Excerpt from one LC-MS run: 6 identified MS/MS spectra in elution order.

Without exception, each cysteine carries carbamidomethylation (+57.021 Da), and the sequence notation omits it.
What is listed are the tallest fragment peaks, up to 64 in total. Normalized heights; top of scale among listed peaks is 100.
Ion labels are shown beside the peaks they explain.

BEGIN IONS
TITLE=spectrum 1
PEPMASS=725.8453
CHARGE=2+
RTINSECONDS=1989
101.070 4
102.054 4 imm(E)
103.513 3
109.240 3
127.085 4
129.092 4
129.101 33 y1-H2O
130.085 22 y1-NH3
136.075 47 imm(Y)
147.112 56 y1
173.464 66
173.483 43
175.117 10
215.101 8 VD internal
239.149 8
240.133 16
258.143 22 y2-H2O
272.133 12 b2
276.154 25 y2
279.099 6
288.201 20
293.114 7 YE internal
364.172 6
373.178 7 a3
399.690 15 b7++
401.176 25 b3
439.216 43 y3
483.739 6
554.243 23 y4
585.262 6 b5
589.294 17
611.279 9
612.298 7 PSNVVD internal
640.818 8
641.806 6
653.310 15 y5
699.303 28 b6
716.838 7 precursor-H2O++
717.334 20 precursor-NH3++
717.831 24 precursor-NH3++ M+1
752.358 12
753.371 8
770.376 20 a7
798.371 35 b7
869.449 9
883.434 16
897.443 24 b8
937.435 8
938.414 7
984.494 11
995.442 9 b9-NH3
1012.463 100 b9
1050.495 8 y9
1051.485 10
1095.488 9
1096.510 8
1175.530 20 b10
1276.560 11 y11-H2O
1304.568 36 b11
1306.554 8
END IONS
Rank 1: RDEPSNVVDYEK (confidence 99%)
Precursor error: +1.7 ppm; Bonds covered: 9 of 11; Precursor neutral mass: 1449.676 Da

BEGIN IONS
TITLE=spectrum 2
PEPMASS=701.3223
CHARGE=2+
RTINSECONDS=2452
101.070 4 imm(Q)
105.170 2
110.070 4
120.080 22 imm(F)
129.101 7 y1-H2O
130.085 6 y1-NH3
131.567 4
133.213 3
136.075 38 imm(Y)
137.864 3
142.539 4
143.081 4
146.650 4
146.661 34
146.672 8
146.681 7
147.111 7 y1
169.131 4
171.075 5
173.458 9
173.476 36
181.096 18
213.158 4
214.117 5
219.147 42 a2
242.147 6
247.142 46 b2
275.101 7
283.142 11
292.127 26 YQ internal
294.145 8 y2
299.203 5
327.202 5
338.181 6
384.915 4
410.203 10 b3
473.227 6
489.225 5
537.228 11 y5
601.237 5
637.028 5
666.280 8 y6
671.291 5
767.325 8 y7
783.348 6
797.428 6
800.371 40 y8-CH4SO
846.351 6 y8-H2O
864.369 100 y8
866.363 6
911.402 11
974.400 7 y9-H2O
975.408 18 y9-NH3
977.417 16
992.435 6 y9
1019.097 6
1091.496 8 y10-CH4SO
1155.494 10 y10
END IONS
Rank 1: VFYQPTEGGEM(ox)K (confidence 99%)
Precursor error: +1.3 ppm; Bonds covered: 8 of 11; Precursor neutral mass: 1400.630 Da

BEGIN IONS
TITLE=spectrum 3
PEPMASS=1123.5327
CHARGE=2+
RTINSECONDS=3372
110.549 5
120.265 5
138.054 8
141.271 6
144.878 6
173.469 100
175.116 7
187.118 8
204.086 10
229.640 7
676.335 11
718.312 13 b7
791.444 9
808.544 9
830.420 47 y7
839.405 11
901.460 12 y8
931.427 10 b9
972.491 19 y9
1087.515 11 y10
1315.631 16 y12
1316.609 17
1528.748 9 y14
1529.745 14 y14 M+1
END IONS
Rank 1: AQM(ox)SGQVNVEVDAAPQEDLTK (confidence 90%)
Precursor error: -1.1 ppm; Bonds covered: 6 of 20; Precursor neutral mass: 2245.051 Da

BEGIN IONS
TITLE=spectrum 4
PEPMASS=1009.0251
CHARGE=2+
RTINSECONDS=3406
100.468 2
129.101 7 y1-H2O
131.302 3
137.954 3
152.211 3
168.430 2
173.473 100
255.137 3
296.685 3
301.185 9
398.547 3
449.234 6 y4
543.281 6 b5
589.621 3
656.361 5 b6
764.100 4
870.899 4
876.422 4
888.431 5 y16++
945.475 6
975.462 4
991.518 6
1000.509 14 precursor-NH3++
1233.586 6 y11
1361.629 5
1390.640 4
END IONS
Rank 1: KLEGDIKDLEGQIETSNK (confidence 90%)
Precursor error: -0.9 ppm; Bonds covered: 5 of 17; Taxon: Labeo rohita; Precursor neutral mass: 2016.036 Da

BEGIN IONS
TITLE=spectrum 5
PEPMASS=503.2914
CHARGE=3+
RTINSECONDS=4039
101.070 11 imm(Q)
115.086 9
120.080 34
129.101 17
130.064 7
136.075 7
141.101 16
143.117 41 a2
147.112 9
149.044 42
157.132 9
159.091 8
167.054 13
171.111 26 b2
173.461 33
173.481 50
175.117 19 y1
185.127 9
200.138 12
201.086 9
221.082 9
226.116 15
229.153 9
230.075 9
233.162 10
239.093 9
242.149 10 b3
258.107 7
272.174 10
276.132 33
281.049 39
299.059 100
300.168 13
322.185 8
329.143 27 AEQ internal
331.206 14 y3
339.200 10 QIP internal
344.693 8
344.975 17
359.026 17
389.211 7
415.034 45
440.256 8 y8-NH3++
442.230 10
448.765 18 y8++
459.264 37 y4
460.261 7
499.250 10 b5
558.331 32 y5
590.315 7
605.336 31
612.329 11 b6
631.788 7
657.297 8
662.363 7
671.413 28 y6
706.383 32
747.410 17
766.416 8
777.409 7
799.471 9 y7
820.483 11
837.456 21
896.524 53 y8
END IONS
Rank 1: AVAEQIPQLVQGVR (confidence 99%)
Precursor error: +0.4 ppm; Bonds covered: 10 of 13; Taxon: Labeo rohita; Precursor neutral mass: 1506.852 Da

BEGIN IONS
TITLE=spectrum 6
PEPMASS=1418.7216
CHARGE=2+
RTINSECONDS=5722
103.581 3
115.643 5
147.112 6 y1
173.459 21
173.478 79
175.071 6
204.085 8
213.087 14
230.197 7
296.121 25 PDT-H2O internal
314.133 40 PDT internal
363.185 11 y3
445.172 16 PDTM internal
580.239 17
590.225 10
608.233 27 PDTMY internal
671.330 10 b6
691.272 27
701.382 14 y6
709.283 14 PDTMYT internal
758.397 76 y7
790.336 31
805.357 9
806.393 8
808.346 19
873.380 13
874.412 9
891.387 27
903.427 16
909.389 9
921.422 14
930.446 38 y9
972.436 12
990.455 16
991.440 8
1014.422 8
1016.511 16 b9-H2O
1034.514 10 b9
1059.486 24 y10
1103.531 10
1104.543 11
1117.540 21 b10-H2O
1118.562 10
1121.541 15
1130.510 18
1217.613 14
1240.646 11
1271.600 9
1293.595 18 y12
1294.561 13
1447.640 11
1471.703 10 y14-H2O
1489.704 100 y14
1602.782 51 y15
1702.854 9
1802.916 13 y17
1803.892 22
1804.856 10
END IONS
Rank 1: LLPDTMYTVTVLPVYAEGDGPQLSEK (confidence 90%)
Precursor error: +1.2 ppm; Bonds covered: 11 of 25; Precursor neutral mass: 2835.429 Da

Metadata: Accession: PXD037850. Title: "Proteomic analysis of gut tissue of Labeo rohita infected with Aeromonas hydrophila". The biological material was derived from Labeo rohita. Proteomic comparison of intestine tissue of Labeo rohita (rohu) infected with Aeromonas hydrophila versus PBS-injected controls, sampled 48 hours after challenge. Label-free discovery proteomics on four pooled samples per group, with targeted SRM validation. Sample details: material: intestine tissue; treatment: vehicle (PBS injection); time: 48 hours post infection. Digested with trypsin. Mass spectrometer Orbitrap Fusion, fragmentation HCD.